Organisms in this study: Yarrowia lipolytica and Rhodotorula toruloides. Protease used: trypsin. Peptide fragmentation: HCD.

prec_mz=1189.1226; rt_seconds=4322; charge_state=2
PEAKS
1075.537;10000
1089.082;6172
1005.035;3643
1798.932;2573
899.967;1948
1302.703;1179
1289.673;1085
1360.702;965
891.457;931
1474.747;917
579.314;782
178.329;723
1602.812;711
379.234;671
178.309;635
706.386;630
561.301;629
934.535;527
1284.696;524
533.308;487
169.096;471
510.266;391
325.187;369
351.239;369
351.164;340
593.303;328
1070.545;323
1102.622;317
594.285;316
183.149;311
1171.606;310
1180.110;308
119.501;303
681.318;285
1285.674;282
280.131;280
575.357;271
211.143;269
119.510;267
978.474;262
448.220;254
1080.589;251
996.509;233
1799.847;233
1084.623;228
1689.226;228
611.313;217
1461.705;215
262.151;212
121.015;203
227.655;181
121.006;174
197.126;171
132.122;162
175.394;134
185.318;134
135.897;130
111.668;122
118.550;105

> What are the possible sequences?
EAPAPLPVQNATIPSPLSGSSTSR
Certainty: 0.99

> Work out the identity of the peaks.
169.096: internal AP
183.149: internal PL-CO
211.143: internal PL
262.151: y2
280.131: b3-H2O
325.187: internal PVQ
351.164: b4-H2O
379.234: internal PAPL
448.220: b5-H2O
510.266: internal PVQNA
561.301: b6-H2O
575.357: internal PAPLPV
579.314: b6
594.285: y6
611.313: internal PVQNAT
681.318: y7
891.457: y9
899.967: y18++
1005.035: y20++
1075.537: y11
1089.082: y22++
1171.606: b12-H2O
1180.110: parent-H2O++
1284.696: b13-H2O
1285.674: b13-NH3
1289.673: y13
1302.703: b13
1360.702: y14
1474.747: y15
1602.812: y16
1798.932: y18

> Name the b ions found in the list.
b6 and b13.

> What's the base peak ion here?
The signal at m/z 1075.537 corresponds to y11, namely the last 11 residues (PSPLSGSSTSR), charge 1+.